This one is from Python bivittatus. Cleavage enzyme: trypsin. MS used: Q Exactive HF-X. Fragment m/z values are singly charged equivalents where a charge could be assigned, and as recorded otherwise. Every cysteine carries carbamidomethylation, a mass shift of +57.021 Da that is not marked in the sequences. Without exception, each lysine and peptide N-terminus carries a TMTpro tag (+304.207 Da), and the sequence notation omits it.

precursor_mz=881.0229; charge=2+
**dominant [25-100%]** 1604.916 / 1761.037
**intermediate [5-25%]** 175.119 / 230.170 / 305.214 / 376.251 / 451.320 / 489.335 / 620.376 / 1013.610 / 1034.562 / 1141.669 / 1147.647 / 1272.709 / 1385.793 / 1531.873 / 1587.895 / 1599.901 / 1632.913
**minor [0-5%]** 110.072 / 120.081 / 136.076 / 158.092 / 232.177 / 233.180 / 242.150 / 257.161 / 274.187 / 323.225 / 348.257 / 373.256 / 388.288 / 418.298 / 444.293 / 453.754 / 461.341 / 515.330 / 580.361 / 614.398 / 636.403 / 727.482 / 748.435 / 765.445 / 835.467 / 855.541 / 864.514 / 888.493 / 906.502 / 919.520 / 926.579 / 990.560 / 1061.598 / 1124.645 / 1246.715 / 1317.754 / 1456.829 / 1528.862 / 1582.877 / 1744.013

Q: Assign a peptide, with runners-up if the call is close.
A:
- ALMQSAQIVAAVVR: 0.99

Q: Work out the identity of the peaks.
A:
y1-NH3	158.092
y1	175.119
int(VAA)	242.150
y2-NH3	257.161
y2	274.187
whole tag	305.214
a1	348.257
y3	373.256
b1	376.251
y4	444.293
a2	461.341
b2	489.335
y5	515.330
y6	614.398
b3	620.376
y7	727.482
b4	748.435
b5	835.467
y8	855.541
b6-H2O	888.493
b6	906.502
y9	926.579
y10	1013.610
b7	1034.562
y11-NH3	1124.645
y11	1141.669
b8	1147.647
b9	1246.715
y12	1272.709
b10	1317.754
y13	1385.793
precursor	1761.037

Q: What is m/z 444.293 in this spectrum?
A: m/z 444.293 corresponds to y4, i.e. the last 4 residues (AVVR), charge 1+.

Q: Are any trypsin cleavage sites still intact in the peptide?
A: Missed sites: 0.

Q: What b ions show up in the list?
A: b1, b2, b3, b4, b5, b6, b7, b8, b9 and b10.